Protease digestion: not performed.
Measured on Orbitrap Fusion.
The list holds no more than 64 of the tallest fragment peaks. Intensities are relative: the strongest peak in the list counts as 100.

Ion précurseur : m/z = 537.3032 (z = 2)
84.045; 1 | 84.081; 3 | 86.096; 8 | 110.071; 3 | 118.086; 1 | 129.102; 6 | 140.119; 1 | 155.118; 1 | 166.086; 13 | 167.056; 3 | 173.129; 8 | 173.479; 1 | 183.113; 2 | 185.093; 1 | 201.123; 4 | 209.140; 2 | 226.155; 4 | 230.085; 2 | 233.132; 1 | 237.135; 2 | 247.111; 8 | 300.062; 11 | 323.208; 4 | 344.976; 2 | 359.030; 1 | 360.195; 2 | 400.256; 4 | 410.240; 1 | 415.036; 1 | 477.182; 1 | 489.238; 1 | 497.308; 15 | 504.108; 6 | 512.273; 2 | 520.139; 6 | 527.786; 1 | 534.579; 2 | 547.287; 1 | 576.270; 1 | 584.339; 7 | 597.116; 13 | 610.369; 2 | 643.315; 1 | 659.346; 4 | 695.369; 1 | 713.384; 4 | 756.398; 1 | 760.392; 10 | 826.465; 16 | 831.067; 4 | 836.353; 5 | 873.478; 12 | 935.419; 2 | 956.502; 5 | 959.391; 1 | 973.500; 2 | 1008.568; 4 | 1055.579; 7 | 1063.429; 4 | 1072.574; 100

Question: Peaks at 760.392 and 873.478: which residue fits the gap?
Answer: Peak-to-peak difference 113.086; matches leucine or isoleucine (L/I), residue mass 113.084.

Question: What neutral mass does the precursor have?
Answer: It comes to 1072.592 Da, via (m/z − 1.00728) × 2.

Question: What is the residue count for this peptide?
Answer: A total of 9 residues.

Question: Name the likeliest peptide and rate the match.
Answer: SLLTQRQEV (confident)

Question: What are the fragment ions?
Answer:
mz,ion
84.045,immonium E-18
86.096,immonium L/I
118.086,y1
173.129,a2
183.113,b2-18
201.123,b2
659.346,y5
760.392,y6
873.478,y7

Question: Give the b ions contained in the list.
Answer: b2.

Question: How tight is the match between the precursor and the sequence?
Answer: With a calculated m/z of 537.3011, the error comes to +3.9 ppm.